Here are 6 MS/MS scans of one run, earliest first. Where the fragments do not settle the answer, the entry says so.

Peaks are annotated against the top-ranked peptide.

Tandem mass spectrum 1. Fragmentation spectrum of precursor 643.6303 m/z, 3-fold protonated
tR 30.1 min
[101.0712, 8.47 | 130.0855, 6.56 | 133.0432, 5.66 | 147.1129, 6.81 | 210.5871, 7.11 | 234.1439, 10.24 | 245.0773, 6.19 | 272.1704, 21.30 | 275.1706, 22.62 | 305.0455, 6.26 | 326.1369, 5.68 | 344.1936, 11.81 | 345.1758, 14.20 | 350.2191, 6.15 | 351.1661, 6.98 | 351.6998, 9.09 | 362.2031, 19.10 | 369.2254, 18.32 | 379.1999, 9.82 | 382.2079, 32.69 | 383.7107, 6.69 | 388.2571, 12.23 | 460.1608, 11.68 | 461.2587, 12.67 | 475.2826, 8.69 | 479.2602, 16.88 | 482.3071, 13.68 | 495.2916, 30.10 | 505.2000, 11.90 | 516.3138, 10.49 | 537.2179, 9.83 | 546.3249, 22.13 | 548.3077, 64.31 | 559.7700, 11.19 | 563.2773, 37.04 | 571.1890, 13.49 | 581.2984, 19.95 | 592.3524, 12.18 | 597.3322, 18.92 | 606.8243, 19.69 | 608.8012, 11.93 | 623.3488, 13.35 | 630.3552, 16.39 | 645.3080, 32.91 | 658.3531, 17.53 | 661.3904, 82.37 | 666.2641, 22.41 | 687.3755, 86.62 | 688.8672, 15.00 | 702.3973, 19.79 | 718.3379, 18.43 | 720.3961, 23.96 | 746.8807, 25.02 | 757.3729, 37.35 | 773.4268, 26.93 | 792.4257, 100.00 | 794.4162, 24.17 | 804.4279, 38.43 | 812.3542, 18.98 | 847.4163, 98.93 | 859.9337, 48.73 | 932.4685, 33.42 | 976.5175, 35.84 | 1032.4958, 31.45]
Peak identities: 147.11 is y1 | 234.14 is y2 | 362.20 is y3 | 548.31 is y5 | 661.39 is y6 | 792.43 is y7 | 537.22 is b4 | 666.26 is b5 | 505.20 is b8^2+ | 130.09 is y1-NH3 | 344.19 is y3-H2O | 345.18 is y3-NH3 | 1032.50 is y9-NH3 | 101.07 is immonium Q
Candidate peptides:
1. (carb)-MSM(ox)KEVDEQMLSVQSK, low
2. (carb)-M(ox)SMKEVDEQMLSVQSK, very low
3. M(ox)SMK(carb)EVDEQMLSVQSK, very low
The fragments leave the site open.

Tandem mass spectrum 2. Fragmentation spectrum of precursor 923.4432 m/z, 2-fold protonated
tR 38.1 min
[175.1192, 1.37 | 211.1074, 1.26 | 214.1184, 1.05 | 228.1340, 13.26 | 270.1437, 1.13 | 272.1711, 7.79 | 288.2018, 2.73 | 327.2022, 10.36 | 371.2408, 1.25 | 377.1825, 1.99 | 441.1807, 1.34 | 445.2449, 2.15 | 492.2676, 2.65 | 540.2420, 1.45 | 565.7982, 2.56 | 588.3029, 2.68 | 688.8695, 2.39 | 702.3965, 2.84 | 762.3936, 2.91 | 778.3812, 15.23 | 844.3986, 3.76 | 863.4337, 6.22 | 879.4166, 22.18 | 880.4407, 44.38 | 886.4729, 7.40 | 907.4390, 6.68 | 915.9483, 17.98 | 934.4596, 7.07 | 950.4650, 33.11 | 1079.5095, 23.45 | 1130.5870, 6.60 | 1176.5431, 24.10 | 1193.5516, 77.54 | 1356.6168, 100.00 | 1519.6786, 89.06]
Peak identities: none made
Candidate peptides: not identified

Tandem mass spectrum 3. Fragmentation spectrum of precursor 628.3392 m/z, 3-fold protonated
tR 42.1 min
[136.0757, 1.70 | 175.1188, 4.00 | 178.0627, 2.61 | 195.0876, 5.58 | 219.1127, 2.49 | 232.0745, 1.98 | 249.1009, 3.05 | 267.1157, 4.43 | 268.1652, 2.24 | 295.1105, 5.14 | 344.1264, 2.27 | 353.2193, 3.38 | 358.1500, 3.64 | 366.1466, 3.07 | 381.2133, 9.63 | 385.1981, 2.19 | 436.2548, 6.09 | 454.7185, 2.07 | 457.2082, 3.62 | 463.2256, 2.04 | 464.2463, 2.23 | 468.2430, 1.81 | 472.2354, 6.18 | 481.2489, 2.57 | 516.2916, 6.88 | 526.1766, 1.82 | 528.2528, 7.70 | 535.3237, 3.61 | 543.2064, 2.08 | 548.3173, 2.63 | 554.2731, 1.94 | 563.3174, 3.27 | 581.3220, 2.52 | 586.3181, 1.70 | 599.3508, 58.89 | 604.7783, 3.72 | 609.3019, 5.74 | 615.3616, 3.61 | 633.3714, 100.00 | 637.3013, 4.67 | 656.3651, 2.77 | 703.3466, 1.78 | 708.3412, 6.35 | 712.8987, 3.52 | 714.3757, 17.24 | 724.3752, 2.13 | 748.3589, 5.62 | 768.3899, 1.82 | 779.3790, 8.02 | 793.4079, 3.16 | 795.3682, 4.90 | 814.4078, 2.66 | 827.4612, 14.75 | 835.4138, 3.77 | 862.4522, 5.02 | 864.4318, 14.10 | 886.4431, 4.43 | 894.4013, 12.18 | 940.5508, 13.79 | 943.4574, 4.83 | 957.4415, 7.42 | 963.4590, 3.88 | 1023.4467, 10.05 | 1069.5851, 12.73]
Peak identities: 175.12 is y1 | 599.35 is y5 | 714.38 is y6 | 827.46 is y7 | 940.55 is y8 | 1069.59 is y9 | 656.37 is y11^2+ | 712.90 is y12^2+ | 195.09 is b2 | 358.15 is b3 | 814.41 is b7 | 943.46 is b8 | 472.24 is b8^2+ | 554.27 is b5-H2O | 463.23 is b8-H2O^2+ | 136.08 is immonium Y
Candidate peptides:
1. GHYTIGK(cam)EIIDPVLDR, moderate

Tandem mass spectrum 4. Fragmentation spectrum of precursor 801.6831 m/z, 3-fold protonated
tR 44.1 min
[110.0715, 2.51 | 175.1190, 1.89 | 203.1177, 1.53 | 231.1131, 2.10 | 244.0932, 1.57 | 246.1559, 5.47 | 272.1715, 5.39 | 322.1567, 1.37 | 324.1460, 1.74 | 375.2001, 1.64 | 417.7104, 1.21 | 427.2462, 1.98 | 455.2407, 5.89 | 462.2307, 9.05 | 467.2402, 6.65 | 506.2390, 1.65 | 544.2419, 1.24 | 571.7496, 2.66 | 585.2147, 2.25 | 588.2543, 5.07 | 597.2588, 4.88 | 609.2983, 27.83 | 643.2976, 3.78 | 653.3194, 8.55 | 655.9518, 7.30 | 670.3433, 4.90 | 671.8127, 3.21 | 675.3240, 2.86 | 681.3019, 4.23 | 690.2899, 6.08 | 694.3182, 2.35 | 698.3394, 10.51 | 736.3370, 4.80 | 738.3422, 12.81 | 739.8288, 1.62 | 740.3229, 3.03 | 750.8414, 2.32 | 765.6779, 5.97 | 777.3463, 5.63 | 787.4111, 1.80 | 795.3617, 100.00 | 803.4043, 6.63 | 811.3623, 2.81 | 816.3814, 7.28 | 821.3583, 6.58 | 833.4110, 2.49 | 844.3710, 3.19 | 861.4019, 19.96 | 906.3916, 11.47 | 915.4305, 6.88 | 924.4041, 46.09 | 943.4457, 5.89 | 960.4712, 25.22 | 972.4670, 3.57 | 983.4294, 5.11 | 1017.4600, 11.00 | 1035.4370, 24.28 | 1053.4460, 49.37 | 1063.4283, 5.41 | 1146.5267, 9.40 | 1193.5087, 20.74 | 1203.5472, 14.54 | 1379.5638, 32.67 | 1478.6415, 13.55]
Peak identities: 175.12 is y1 | 246.16 is y2 | 375.20 is y3 | 462.23 is y4 | 609.30 is y5 | 738.34 is y6 | 795.36 is y7 | 924.40 is y8 | 1053.45 is y9 | 698.34 is b5 | 861.40 is b6 | 960.47 is b7 | 1146.53 is b9 | 1203.55 is b10 | 740.32 is b12^2+ | 777.35 is y7-H2O | 906.39 is y8-H2O | 1035.44 is y9-H2O | 1193.51 is y11-CH4SO | 1379.56 is y13-CH4SO | 1478.64 is y14-CH4SO | 670.34 is a5 | 833.41 is a6 | 244.09 is internal GEG | 506.24 is internal WYVG | 643.30 is internal VH(cam)WY | 110.07 is immonium H
Candidate peptides:
1. AFVH(cam)WYVGEGM(ox)EEGEFSEAR, low

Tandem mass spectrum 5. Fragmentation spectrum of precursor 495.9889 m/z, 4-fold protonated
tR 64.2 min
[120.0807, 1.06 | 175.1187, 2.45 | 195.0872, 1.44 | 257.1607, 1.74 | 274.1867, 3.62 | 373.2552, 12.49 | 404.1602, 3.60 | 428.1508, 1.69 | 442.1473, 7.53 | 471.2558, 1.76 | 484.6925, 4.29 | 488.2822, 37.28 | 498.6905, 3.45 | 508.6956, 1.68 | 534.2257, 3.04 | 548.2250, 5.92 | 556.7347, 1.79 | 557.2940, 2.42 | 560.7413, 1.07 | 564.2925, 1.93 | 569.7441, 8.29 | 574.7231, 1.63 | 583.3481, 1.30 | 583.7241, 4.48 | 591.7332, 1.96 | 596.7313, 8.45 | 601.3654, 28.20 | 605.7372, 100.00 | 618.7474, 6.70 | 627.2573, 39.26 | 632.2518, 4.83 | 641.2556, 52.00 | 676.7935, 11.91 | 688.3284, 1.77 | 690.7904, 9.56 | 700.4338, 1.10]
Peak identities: 175.12 is y1 | 274.19 is y2 | 373.26 is y3 | 488.28 is y4 | 601.37 is y5 | 700.43 is y6 | 195.09 is b2 | 442.15 is b8^2+ | 498.69 is b9^2+ | 548.23 is b10^2+ | 605.74 is b11^2+ | 641.26 is b12^2+ | 690.79 is b13^2+ | 257.16 is y2-NH3 | 471.26 is y4-NH3 | 627.26 is b6-H2O | 596.73 is b11-H2O^2+ | 632.25 is b12-H2O^2+
Candidate peptides:
1. GHYTEGAELVDAVLDVVR plus a calcium ion in place of two protons (+37.947 Da), site not determined, high

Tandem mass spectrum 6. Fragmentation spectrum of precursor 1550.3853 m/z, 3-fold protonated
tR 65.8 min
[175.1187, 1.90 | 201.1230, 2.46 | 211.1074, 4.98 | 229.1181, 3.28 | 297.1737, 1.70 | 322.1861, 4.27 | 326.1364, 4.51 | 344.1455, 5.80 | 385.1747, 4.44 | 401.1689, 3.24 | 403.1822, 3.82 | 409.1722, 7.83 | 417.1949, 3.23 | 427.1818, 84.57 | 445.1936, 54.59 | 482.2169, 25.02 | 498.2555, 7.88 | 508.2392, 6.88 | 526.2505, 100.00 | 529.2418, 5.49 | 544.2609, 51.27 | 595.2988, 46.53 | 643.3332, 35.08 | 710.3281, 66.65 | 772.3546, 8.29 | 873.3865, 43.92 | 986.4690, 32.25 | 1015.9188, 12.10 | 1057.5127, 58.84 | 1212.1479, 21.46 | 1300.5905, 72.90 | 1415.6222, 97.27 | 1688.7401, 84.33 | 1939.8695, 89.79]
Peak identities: 175.12 is y1 | 322.19 is y2 | 482.22 is y3 | 595.30 is y4 | 710.33 is y5 | 873.39 is y6 | 986.47 is y7 | 1057.51 is y8 | 1300.59 is y10 | 1415.62 is y11 | 1688.74 is y13 | 229.12 is b2 | 344.15 is b3 | 445.19 is b4 | 544.26 is b5 | 643.33 is b6 | 211.11 is b2-H2O | 326.14 is b3-H2O | 427.18 is b4-H2O | 526.25 is b5-H2O | 201.12 is a2 | 417.19 is a4 | 403.18 is internal SDTV
Candidate peptides:
1. (ac)-VSDTVVEPYNATLSIHQLVENTDETYC(cam)IDNEALYDIC(cam)FR, low

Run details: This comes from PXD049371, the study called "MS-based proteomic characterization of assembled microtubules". Material from Bos taurus was analysed. Conditions of this sample: material: purified brain tubulin; treatment: none (purified tubulin). The digestion used trypsin. The instrument in this experiment was Q Exactive HF.